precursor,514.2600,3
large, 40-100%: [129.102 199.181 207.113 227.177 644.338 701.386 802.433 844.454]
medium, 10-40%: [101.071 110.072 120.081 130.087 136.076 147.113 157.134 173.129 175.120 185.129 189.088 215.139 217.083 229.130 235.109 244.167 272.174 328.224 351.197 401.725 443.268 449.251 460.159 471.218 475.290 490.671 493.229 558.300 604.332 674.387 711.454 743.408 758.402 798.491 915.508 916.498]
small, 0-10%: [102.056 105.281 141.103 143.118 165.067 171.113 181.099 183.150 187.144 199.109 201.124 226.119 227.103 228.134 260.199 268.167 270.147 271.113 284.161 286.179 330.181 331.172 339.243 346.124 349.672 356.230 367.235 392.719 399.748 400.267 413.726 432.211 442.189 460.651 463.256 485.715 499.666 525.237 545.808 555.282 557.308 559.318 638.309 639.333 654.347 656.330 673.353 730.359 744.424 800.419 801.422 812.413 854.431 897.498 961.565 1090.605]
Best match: SFSEEYSPTIKPR (prob. 0.99)
Mass error: +0.8 ppm | Protein's organism: Saccharomyces cerevisiae | Neutral mass: 1539.758 Da
Assignments:
y(1) 175.120
y(2) 272.174
y(3) 400.267
y(6) 711.454
y(6)++ 356.230
y(7) 798.491
y(7)++ 399.748
y(8) 961.565
y(9) 1090.605
y(9)++ 545.808
b(2) 235.109
a(2) 207.113
immonium E 102.056
immonium F 120.081
immonium Y 136.076

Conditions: The sample was sourced from Saccharomyces cerevisiae. Sample details: material: mitochondria; genotype: wild type; method: Orbitrap Exploris 480, DDA positive mode. The proteins underwent trypsin digestion. The technique used to fragment the peptides was HCD.